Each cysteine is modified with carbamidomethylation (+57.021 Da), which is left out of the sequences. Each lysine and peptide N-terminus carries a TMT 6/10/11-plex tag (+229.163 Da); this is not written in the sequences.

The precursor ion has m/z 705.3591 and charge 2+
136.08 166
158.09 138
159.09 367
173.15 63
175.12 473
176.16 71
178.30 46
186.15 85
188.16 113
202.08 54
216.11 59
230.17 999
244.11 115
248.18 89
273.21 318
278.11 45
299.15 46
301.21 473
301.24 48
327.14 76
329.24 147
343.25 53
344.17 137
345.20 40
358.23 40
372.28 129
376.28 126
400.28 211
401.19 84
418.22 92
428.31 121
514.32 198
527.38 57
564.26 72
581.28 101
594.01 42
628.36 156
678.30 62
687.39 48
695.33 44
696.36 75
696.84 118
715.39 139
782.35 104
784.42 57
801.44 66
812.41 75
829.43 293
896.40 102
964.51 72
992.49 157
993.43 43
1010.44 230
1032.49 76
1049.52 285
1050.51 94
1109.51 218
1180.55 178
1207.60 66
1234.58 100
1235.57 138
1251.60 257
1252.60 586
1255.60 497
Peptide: AVNNSNYGWR [confident, 99%]
Modified residues: only the fixed ones
Formula: C59[13C]4H93N18[15N]O18
Monoisotopic mass: 1408.7051 Da
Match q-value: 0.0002
Order not shown by the fragments: none
Identified fragments: 175.12: y1, 418.22: y3, 581.28: y4, 695.33: y5, 782.35: y6, 896.40: y7, 1010.44: y8, 1109.51: y9, 301.21: b1, 400.28: b2, 514.32: b3, 628.36: b4, 715.39: b5, 829.43: b6, 992.49: b7, 1049.52: b8, 158.09: y1-NH3, 344.17: y2-NH3, 401.19: y3-NH3, 564.26: y4-NH3, 678.30: y5-NH3, 993.43: y8-NH3, 812.41: b6-NH3, 1032.49: b8-NH3, 273.21: a1, 372.28: a2, 801.44: a6, 964.51: a7, 696.36: p-H2O^2+, 696.84: p-NH3^2+, 202.08: int(NS), 216.11: int(GW-CO), 244.11: int(GW), 278.11: int(NY), 136.08: imm Y, 159.09: imm W, 230.17: whole tag

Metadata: The study's record names Homo sapiens and Mus musculus. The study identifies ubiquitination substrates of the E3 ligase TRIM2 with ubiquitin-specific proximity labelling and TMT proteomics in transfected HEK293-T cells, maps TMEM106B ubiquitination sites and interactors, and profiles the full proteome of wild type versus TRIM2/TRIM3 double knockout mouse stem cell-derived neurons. Experimental condition: method: TMT isobaric labelling, high pH reversed-phase fractionation, nanoLC-MS/MS DDA; fraction: fraction 10. Protein cleavage by trypsin. Fragmentation was done with HCD.